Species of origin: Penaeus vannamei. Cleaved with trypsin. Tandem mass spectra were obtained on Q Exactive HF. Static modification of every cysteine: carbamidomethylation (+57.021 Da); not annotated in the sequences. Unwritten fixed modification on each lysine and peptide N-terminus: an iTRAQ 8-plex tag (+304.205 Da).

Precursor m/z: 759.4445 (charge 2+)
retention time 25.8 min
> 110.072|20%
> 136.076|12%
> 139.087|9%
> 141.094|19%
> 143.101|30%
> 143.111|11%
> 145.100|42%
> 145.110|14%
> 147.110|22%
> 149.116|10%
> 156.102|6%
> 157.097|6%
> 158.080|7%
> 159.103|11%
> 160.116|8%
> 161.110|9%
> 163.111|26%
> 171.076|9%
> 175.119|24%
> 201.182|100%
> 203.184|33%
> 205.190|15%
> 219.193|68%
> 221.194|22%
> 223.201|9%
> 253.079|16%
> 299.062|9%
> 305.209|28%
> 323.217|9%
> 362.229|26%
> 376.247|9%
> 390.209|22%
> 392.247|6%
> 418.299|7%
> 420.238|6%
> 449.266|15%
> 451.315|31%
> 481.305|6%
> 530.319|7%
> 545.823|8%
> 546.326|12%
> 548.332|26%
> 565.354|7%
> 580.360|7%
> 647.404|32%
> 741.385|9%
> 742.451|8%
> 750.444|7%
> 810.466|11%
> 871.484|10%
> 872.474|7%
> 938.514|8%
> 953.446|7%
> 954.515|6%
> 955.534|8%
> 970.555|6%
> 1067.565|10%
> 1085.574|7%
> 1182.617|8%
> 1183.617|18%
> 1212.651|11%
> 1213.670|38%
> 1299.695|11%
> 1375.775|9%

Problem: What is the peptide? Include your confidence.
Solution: GSVVYQEK, probability 0.99

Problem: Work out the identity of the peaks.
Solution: immonium Y (136.08), cleaved tag (305.21), b1 (362.23), b2 (449.27), y1 (451.32), b3-H2O (530.32), b3 (548.33), y2 (580.36), b4 (647.40), p-H2O 2+ (750.44), b5 (810.47), y4 (871.48), b6 (938.51), y5 (970.56), b7 (1067.57)

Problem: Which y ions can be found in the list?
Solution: y1, y2, y4 and y5.

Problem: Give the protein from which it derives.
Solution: Ubiquitin-fold modifier-conjugating enzyme 1 (C7M84_000369, A0A3R7PYC8), residues 169 to 176.

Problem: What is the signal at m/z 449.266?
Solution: Peak m/z 449.266 -> b2: the first 2 residues (GS), charge 1+.